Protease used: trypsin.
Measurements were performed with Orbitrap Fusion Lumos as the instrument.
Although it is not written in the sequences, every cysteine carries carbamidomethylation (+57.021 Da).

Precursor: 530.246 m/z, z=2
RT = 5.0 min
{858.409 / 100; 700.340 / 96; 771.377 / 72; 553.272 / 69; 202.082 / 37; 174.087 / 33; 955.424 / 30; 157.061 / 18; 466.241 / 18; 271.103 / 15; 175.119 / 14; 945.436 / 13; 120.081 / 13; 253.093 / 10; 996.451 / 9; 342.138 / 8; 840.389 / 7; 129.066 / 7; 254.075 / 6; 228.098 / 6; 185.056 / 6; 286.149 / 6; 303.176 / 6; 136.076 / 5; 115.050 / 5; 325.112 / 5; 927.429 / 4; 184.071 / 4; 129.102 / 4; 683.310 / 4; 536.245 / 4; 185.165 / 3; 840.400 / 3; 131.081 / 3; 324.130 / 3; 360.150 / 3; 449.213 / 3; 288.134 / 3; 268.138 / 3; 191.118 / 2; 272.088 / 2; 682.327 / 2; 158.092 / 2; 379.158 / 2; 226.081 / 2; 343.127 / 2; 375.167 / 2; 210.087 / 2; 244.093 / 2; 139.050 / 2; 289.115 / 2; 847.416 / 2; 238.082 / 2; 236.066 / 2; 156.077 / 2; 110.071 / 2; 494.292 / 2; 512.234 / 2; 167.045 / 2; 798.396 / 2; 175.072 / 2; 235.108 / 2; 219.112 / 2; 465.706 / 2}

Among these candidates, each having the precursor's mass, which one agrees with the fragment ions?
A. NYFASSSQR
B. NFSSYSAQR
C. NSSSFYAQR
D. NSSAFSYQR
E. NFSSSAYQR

Answer: D, NSSAFSYQR.

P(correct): 99%
Peaks accounted for:
immonium F	120.081
immonium Y	136.076
SS-H2O internal	157.061
y1-NH3	158.092
a2	174.087
SS internal	175.072
y1	175.119
b2-H2O	184.071
b2-NH3	185.056
AF-CO internal	191.118
b2	202.082
AF internal	219.112
FS internal	235.108
b3-H2O	271.103
b3-NH3	272.088
y2-NH3	286.149
b3	289.115
y2	303.176
b4-H2O	342.138
b4-NH3	343.127
b4	360.150
SYQ internal	379.158
y3-NH3	449.213
y3	466.241
y4-NH3	536.245
y4	553.272
y5-H2O	682.327
y5-NH3	683.310
y5	700.340
y6	771.377
y7-H2O	840.400
y7	858.409
y8-H2O	927.429
y8	945.436